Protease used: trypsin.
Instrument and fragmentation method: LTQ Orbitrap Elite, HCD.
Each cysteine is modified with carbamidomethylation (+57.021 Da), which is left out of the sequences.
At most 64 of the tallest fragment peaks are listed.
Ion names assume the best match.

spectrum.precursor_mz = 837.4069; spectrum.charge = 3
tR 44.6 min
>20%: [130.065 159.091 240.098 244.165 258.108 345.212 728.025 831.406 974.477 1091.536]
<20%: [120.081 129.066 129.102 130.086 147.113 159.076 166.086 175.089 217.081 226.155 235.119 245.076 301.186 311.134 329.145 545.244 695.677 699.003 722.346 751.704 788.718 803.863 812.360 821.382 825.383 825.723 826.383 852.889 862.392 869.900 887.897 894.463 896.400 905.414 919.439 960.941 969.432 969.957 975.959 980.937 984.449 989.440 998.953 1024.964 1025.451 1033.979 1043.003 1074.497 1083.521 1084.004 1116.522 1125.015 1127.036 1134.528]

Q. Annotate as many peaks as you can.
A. 147.113 is y1 +K, 244.165 is y2 +P, 345.212 is y3 +T, 894.463 is y16++, 974.477 is y17++ +C, 1043.003 is y18++ +H, 1091.536 is y19++ +P, 728.025 is y19+++, 751.704 is y20+++ +A, 258.108 is b2 +EQ, 329.145 is b3 +A, 812.360 is b14++, 905.414 is b16++ +VS, 1033.979 is b18++ +WA, 129.102 is y1-H2O, 130.086 is y1-NH3, 226.155 is y2-H2O, 240.098 is b2-H2O, 311.134 is b3-H2O, 545.244 is b5-H2O, 852.889 is b15-H2O++, 896.400 is b16-H2O++, 989.440 is b17-H2O++, 1024.964 is b18-H2O++, 1025.451 is b18-NH3++, 1074.497 is b19-H2O++, 1125.015 is b20-H2O++, 831.406 is parent-H2O+++, 235.119 is internal PH, 159.091 is immonium W

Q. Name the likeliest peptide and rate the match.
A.
- EQAPHCICANGRQTVSWAVTPK (confidence 99%)